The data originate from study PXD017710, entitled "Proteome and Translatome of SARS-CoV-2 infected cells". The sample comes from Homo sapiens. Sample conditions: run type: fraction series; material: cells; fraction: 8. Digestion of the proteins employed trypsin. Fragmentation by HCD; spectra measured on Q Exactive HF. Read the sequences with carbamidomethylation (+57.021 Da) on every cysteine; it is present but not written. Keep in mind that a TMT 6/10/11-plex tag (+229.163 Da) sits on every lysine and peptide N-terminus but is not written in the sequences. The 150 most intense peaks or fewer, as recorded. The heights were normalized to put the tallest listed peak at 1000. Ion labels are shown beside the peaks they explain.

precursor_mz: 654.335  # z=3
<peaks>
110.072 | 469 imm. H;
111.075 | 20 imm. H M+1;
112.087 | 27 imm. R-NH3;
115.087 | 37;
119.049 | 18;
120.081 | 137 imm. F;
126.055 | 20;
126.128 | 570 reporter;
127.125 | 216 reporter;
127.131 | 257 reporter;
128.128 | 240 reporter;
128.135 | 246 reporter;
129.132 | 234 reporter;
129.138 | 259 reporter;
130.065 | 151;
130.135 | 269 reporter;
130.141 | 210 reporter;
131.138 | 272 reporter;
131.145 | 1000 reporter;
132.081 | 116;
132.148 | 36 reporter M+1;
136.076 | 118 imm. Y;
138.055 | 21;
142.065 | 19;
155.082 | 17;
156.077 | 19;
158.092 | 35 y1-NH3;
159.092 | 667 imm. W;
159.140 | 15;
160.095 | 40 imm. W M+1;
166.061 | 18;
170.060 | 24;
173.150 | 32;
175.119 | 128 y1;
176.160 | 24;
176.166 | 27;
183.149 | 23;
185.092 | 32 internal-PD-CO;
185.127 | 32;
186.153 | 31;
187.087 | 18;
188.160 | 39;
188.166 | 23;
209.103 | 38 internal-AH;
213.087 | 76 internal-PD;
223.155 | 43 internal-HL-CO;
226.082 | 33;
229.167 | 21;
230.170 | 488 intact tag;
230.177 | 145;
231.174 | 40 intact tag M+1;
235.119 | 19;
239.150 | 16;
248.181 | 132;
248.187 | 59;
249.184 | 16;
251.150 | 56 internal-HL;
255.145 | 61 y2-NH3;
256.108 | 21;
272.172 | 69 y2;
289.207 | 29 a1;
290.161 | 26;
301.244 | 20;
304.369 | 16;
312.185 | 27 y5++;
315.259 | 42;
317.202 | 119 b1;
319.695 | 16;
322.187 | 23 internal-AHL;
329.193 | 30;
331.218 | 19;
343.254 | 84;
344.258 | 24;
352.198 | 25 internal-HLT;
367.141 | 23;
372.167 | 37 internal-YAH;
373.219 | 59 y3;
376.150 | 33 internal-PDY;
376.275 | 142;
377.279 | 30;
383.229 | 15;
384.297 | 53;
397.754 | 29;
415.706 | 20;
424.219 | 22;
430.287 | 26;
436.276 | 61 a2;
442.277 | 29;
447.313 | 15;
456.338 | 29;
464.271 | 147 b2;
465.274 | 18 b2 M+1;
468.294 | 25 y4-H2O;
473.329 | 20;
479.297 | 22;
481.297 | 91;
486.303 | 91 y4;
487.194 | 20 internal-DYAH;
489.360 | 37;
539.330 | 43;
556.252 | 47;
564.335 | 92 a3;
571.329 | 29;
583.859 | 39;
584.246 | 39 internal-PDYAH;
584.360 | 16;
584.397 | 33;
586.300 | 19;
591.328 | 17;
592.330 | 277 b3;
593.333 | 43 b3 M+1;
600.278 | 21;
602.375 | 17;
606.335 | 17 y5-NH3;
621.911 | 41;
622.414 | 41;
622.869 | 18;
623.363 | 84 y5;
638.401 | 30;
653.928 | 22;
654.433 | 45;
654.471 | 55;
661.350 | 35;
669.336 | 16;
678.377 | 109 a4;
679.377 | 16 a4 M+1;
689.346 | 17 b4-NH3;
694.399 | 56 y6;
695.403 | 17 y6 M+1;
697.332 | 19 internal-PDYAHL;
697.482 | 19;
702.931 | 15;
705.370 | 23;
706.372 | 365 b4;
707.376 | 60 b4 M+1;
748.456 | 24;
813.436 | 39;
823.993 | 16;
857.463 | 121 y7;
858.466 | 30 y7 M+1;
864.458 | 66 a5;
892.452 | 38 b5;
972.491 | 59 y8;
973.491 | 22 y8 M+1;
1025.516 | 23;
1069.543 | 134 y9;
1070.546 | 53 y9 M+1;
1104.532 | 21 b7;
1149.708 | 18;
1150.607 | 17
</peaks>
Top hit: SFQNWPDYAHLTPR, near certain, 99%
Chemical formula: C88[13C]4H130N23[15N]O24 | Bonds covered: 13 of 13 | Protein's organism: Homo sapiens | Measured neutral mass: 1959.983 Da | Order taken from the database: none